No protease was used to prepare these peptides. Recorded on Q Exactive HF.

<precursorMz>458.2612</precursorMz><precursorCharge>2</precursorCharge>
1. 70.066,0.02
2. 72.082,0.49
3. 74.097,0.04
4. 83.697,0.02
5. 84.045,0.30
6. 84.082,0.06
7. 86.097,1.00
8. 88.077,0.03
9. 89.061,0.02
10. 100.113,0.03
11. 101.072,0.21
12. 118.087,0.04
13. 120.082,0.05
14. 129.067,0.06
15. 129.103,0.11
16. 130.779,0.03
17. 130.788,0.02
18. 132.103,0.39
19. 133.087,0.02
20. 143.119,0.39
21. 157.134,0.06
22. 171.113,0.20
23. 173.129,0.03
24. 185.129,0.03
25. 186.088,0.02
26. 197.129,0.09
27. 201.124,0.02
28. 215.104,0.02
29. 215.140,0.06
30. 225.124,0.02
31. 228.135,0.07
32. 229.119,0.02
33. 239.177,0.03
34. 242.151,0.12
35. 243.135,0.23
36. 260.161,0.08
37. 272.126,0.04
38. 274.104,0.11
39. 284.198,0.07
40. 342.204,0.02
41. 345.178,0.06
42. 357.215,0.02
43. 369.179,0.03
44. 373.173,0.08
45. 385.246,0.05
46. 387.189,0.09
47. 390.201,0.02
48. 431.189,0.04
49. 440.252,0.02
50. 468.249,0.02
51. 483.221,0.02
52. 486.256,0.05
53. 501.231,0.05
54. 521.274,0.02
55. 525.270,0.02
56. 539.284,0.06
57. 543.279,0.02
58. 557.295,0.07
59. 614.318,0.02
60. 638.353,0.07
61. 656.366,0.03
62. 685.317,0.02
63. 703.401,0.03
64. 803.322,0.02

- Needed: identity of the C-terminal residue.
  Leucine or isoleucine, i.e. L/I.

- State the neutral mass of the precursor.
  914.508 Da [(m/z − 1.00728) × 2].

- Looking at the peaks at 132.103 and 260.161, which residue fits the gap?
  Difference 128.058, in line with glutamine (Q) (residue mass 128.059).

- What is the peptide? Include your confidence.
  #1 GLLTGDVQL (prob. 99%)

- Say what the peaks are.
  imm. V at 72.08; imm. Q-NH3 at 84.05; imm. L/I at 86.10; imm. Q at 101.07; y1+ at 132.10; a2+ at 143.12; b2+ at 171.11; int. LT-H2O at 197.13; int. DV at 215.10; int. LT at 215.14; int. VQ at 228.14; y2-H2O+ at 242.15; y2-NH3+ at 243.14; y2+ at 260.16; int. GDV at 272.13; int. TGD at 274.10; b3+ at 284.20; y3-NH3+ at 342.20; int. TGDV at 373.17; b4+ at 385.25; int. LTGD at 387.19; b6-H2O+ at 539.28; b6+ at 557.30; y6-H2O+ at 614.32; b7-H2O+ at 638.35; b7+ at 656.37

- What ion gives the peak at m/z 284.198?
  At m/z 284.198: b3+, corresponding to the first 3 residues (GLL), charge 1+.

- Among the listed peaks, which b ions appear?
  b2, b3, b4, b6 and b7.